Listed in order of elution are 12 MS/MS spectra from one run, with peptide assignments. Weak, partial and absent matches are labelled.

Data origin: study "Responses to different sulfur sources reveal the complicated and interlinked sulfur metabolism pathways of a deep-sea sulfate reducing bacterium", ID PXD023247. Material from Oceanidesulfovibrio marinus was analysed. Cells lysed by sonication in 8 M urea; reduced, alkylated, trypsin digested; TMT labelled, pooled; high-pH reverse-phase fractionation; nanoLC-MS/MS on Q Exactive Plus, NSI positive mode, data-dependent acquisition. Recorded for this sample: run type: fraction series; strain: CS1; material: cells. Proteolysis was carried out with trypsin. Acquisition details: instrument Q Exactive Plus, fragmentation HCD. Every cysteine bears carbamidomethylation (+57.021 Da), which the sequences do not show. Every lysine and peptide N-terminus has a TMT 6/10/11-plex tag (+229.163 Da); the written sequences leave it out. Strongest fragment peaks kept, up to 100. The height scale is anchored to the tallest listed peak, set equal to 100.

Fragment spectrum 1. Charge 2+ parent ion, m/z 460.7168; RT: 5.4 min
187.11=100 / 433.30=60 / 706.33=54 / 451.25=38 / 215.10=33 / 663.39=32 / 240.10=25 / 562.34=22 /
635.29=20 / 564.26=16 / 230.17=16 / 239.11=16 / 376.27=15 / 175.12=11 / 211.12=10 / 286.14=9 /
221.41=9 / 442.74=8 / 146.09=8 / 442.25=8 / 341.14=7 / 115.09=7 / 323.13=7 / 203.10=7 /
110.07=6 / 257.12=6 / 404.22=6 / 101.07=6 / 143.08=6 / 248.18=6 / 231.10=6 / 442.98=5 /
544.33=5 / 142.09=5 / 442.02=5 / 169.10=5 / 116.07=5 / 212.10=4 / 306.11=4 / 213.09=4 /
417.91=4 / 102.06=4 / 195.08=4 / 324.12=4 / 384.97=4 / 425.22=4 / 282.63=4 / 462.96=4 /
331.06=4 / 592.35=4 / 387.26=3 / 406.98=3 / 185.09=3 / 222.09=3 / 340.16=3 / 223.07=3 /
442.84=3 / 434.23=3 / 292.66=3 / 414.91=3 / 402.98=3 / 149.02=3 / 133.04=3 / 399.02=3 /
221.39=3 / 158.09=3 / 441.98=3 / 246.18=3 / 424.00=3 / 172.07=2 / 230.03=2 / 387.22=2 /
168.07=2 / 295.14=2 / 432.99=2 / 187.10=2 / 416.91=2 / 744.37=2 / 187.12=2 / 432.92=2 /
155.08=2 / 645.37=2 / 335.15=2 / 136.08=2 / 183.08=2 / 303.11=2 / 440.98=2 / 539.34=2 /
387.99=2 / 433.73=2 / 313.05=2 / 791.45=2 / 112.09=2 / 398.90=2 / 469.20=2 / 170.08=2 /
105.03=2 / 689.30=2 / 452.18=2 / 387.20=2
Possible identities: not identified

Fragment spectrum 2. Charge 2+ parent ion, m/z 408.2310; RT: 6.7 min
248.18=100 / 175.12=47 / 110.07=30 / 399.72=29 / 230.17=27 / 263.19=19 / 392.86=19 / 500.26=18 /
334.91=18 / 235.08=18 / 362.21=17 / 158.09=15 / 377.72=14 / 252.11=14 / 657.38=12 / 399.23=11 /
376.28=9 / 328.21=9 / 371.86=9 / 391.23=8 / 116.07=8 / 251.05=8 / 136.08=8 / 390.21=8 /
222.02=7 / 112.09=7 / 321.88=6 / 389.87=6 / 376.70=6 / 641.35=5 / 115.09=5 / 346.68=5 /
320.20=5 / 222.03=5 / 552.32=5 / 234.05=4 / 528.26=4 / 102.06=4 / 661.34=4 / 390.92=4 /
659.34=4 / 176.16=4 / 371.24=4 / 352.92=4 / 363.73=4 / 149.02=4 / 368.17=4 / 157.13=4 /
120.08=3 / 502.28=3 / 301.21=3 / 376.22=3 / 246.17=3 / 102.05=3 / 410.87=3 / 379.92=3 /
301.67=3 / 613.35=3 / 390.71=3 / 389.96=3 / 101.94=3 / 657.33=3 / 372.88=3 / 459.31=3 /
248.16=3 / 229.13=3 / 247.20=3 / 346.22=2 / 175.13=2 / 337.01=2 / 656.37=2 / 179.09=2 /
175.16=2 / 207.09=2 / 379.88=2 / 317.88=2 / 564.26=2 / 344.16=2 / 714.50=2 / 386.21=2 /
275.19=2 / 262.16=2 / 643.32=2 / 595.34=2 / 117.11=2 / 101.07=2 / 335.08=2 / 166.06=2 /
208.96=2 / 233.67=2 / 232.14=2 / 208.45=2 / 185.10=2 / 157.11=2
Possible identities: unassigned

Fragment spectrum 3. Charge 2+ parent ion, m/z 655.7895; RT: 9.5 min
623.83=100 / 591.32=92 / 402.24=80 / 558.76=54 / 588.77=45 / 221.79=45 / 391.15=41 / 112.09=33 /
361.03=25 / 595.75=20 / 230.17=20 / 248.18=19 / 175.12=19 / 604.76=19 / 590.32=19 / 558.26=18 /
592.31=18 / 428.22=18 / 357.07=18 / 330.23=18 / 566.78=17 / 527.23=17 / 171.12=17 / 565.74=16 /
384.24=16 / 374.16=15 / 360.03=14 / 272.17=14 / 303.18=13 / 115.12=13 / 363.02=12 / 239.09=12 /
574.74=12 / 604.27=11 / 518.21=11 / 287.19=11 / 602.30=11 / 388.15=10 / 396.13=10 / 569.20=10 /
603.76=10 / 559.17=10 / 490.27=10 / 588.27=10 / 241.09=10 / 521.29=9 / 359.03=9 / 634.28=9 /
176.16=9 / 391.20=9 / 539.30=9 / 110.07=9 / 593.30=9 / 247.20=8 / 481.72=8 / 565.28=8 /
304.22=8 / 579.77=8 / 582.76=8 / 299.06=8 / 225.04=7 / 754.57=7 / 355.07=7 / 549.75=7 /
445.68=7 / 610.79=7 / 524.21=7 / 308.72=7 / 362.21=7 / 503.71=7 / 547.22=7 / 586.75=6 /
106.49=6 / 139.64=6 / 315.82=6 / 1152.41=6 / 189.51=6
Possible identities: none found

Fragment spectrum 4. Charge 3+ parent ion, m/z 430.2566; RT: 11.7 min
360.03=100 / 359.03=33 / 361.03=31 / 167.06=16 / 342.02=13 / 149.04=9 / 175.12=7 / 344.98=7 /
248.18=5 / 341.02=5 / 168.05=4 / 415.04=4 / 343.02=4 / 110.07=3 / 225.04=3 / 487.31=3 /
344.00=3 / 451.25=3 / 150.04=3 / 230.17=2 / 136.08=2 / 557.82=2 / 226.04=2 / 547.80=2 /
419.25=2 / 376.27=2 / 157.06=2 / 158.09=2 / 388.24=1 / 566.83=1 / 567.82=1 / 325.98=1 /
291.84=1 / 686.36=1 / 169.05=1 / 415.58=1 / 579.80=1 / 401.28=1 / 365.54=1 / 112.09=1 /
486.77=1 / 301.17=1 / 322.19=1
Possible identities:
* GTVVTGRVDR, 50%
* something else, 50%
Fragment annotation: 112.09 (R-NH3 immonium) | 158.09 (y1-NH3) | 175.12 (y1) | 230.17 (tag ion) | 388.24 (b2) | 487.31 (b3) | 557.82 (b9++) | 686.36 (y6-NH3)

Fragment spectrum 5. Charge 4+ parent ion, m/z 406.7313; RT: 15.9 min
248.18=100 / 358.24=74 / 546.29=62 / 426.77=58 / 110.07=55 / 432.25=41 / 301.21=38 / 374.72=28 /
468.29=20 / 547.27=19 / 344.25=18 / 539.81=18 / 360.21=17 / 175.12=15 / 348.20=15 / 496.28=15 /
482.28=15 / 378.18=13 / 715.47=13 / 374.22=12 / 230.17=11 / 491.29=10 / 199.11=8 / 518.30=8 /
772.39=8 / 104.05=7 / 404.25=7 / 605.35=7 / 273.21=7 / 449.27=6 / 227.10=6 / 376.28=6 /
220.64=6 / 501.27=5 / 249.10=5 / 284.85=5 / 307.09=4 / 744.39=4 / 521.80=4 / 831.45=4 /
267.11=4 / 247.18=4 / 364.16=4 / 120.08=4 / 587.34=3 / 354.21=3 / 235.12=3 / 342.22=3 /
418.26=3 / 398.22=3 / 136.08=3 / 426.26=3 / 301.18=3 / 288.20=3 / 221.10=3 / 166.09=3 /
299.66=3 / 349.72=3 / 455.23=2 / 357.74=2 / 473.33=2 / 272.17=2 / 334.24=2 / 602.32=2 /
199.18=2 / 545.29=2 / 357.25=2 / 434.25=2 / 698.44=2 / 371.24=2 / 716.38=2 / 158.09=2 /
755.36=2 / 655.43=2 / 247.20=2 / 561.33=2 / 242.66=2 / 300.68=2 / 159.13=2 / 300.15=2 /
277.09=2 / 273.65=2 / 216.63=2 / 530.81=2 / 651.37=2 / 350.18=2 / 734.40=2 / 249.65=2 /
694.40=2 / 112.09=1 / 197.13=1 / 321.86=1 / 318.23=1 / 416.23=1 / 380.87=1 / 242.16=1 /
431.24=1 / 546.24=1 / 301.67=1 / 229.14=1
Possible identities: unassigned

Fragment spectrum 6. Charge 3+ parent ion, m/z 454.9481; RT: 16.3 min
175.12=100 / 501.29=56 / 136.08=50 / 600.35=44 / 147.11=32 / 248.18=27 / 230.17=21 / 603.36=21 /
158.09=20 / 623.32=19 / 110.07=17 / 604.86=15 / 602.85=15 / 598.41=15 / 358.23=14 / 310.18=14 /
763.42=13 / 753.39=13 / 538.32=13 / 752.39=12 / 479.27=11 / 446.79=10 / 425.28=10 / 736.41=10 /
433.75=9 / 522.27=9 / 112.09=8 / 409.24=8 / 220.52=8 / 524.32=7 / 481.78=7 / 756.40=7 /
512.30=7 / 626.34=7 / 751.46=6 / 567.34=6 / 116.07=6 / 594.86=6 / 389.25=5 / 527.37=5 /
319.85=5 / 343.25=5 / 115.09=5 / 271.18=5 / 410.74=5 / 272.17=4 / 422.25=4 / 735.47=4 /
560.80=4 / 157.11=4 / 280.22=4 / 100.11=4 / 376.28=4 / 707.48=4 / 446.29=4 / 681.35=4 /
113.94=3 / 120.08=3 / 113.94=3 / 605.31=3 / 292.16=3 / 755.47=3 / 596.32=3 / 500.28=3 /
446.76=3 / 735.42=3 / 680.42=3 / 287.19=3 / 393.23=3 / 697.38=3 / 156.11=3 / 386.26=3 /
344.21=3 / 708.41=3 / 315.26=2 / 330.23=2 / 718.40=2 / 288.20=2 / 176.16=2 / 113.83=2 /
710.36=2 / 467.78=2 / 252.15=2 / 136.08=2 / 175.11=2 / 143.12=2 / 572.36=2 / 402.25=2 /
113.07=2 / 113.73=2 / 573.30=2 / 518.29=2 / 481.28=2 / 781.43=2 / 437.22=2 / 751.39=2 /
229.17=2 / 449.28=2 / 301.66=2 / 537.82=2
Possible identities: unidentified

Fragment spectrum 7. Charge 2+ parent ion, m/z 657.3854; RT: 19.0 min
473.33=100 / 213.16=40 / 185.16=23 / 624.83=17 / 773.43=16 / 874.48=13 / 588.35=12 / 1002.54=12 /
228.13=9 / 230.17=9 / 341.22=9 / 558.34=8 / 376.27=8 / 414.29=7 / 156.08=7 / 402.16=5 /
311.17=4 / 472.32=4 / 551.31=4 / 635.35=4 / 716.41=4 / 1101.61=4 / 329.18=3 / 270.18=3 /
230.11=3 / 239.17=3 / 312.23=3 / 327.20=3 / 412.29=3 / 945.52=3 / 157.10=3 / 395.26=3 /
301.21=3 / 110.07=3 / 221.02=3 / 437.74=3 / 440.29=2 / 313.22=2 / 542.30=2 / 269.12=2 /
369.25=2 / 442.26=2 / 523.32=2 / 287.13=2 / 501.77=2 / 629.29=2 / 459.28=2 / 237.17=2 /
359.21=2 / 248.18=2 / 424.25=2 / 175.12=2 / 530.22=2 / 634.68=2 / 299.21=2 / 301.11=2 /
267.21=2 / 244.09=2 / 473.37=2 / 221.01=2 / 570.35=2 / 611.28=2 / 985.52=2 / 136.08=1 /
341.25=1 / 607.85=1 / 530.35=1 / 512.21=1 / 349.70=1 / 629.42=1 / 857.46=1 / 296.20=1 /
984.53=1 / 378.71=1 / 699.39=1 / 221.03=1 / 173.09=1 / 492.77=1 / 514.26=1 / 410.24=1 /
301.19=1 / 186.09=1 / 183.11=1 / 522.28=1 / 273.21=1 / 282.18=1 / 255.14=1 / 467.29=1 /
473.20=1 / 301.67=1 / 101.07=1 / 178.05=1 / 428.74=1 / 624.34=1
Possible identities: no confident match

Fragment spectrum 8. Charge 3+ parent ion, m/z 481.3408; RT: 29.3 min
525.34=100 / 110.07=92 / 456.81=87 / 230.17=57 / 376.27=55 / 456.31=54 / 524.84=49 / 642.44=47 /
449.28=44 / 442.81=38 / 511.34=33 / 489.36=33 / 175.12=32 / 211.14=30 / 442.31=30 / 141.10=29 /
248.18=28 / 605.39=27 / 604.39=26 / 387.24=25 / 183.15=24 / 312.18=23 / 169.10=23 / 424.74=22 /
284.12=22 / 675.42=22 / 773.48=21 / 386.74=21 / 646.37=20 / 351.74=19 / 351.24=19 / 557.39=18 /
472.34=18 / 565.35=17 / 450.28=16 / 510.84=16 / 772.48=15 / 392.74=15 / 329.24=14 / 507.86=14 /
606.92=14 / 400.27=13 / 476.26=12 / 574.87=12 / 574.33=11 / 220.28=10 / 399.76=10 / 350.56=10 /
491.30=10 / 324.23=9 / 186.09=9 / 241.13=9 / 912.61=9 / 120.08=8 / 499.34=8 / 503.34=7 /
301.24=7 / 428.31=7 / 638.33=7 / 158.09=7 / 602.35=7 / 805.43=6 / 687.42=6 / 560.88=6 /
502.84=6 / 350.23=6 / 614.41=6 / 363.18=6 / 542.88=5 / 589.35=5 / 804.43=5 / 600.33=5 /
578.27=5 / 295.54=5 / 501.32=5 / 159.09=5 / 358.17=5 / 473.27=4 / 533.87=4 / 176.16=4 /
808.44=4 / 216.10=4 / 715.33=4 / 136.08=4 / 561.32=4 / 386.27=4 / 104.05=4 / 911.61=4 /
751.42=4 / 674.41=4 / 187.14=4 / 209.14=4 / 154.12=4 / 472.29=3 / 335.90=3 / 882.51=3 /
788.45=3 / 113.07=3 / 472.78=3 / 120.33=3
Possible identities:
* VVAPIKK, 35%
* something else, 65%
Fragment annotation: 230.17 (tag ion) | 301.24 (a1) | 329.24 (b1) | 376.27 (y1) | 428.31 (b2) | 472.34 (y4++) | 499.34 (b3) | 507.86 (y5++) | 533.87 (b6++) | 557.39 (y6++)
Likely interfering peptide: KNPIHVPADLK, charge 4, m/z 480.56; its peaks: 489.36 (y2) | 604.39 (y3) | 675.42 (y4) | 772.48 (y5) | 911.61 (b4)

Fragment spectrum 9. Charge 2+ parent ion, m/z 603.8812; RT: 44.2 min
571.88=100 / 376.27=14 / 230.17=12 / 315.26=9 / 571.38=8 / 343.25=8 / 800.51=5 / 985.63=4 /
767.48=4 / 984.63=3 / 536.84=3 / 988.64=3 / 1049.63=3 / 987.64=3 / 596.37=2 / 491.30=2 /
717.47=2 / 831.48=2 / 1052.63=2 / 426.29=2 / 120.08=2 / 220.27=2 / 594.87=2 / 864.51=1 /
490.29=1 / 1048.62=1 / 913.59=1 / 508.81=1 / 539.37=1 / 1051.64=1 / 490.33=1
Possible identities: no confident match

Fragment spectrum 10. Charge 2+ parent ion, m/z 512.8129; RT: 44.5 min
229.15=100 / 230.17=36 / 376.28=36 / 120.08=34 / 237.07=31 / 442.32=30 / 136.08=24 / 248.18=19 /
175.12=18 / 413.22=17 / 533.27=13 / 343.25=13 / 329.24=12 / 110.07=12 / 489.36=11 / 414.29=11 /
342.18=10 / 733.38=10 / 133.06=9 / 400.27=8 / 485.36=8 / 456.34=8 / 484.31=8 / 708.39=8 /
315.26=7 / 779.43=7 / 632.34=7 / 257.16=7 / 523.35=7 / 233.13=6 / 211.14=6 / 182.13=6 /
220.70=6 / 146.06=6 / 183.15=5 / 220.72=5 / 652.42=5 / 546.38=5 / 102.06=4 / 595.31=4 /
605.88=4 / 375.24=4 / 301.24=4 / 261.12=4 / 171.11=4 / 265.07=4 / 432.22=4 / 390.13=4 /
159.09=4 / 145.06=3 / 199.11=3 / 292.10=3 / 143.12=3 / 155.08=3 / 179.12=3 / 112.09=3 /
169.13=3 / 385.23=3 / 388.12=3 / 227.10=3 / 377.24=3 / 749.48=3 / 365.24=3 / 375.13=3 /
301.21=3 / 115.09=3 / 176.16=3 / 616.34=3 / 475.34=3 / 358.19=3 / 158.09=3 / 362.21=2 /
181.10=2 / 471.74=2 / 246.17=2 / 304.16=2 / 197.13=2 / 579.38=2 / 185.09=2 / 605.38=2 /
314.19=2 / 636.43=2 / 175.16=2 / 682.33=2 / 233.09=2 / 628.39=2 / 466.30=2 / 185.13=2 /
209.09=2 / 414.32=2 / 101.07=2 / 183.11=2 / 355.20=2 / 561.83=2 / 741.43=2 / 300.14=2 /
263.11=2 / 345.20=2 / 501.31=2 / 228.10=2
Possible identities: not identified

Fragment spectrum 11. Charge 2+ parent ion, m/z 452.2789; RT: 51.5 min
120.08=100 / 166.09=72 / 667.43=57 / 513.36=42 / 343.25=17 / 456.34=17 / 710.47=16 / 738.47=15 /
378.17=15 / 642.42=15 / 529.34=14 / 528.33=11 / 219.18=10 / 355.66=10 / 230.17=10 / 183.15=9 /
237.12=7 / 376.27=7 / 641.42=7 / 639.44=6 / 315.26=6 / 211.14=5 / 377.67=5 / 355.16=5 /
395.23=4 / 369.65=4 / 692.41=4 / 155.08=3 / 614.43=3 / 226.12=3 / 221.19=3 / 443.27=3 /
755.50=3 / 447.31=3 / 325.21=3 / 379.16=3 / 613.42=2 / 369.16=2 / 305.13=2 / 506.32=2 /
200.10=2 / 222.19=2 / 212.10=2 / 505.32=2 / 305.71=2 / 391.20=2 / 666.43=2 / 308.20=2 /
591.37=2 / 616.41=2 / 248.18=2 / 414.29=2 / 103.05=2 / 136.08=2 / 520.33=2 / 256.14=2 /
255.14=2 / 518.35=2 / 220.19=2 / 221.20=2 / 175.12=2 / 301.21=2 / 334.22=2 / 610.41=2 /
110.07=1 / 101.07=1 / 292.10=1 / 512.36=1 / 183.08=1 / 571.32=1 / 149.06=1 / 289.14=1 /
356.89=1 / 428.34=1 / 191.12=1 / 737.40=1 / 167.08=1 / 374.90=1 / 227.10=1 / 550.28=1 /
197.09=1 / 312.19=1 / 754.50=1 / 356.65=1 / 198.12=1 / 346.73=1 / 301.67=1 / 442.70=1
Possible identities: no peptide assigned

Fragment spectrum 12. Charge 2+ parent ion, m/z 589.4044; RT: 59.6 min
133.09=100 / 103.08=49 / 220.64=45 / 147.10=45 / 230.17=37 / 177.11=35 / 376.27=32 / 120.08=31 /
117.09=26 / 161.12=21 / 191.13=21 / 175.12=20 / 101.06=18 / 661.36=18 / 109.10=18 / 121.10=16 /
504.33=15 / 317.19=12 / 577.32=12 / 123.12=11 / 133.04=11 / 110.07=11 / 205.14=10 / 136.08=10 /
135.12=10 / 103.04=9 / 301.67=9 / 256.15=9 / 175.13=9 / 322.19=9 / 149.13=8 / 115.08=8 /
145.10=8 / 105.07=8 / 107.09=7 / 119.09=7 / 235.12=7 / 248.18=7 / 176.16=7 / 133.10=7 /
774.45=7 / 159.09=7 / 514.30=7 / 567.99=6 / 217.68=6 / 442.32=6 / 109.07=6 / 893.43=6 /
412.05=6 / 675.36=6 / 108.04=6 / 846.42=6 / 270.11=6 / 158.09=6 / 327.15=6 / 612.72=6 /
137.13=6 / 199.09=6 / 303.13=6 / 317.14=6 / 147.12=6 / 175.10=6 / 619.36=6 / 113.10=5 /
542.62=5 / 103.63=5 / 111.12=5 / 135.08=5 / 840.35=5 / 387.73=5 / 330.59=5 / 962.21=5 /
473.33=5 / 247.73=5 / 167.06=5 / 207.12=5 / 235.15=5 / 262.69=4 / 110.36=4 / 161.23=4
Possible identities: not identified